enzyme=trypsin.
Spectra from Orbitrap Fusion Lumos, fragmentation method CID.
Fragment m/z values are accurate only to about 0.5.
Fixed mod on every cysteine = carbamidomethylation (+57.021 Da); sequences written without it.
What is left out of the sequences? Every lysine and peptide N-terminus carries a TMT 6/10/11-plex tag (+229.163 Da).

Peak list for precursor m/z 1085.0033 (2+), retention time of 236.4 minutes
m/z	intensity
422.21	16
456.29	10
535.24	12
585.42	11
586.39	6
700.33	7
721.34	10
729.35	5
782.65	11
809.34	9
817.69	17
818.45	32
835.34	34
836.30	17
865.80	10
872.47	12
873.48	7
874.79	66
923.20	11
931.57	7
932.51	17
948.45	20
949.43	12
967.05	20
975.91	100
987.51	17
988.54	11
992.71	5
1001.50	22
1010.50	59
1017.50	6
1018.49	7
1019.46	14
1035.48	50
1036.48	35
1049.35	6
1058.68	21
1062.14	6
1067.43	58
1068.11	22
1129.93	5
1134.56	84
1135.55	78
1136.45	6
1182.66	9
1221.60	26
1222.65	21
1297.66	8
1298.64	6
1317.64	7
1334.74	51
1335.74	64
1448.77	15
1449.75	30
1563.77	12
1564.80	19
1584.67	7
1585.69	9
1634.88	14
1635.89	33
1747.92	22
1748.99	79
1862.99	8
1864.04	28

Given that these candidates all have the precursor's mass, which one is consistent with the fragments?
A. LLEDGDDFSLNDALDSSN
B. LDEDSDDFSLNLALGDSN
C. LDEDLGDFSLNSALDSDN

The answer is LLEDGDDFSLNDALDSSN, option A. b and y ions matched: 22 for A, 1 for B and 12 for C.

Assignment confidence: secure, 99%
Annotation:
* 422.21 = y4
* 535.24 = y5
* 721.34 = y7
* 835.34 = y8
* 948.45 = y9
* 1035.48 = y10
* 1182.66 = y11
* 1297.66 = y12
* 1584.67 = y15
* 456.29 = b2
* 585.42 = b3
* 700.33 = b4
* 872.47 = b6
* 987.51 = b7
* 1134.56 = b8
* 1221.60 = b9
* 1334.74 = b10
* 1448.77 = b11
* 1563.77 = b12
* 1634.88 = b13
* 1747.92 = b14
* 1862.99 = b15
* 1017.50 = y10-H2O
* 1018.49 = y10-NH3
* 1317.64 = b10-NH3
* 729.35 = a5
* 836.30 = y8 M+1
* 873.48 = b6 M+1
* 949.43 = y9 M+1
* 988.54 = b7 M+1
* 1036.48 = y10 M+1
* 1222.65 = b9 M+1
* 1298.64 = y12 M+1